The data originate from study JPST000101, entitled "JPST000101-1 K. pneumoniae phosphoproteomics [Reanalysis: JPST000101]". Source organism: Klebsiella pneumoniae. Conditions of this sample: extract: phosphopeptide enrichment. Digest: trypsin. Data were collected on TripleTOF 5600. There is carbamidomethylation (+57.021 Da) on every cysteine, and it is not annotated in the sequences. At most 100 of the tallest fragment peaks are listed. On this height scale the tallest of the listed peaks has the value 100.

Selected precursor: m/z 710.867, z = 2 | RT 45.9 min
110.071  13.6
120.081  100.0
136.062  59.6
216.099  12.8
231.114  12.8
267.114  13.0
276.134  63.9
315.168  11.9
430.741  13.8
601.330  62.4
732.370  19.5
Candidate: GAFVSQVMPGSAAAK
Probability: 60%
Observed mass: 1419.719 Da
Labelled peaks:
- 120.08: imm. F
- 276.13: b3
- 601.33: y7
- 732.37: y8
- 231.11: int(VM)
- 216.10: int(SQ)
- 315.17: int(VSQ)